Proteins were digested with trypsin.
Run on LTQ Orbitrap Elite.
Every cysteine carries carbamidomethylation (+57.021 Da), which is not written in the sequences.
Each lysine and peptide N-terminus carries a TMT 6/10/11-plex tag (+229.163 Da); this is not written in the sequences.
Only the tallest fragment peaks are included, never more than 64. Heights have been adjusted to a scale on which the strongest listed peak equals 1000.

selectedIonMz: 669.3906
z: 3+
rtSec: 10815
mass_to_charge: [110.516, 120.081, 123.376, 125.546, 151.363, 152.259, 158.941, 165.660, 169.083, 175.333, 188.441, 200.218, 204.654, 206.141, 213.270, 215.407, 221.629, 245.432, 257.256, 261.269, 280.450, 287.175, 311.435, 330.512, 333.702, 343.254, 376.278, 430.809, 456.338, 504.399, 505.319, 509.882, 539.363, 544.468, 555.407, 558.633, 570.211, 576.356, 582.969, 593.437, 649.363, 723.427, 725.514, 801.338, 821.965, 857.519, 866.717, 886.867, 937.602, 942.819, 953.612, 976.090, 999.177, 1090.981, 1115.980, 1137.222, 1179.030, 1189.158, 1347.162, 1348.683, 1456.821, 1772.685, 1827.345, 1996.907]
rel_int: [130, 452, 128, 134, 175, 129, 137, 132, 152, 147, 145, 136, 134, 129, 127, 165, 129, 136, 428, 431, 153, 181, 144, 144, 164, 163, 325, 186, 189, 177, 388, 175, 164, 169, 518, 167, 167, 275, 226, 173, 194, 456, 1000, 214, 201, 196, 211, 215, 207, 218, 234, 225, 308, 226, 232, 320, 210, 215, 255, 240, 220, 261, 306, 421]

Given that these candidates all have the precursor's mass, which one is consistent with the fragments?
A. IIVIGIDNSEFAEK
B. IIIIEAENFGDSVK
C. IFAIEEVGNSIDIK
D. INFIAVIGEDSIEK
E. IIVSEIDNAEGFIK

Final answer: A, IIVIGIDNSEFAEK.

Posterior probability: 99%
Annotated peaks: 120.081 immonium F | 343.254 b1 | 376.278 y1 | 456.338 b2 | 505.319 y2 | 555.407 b3 | 576.356 y3 | 723.427 y4 | 725.514 b5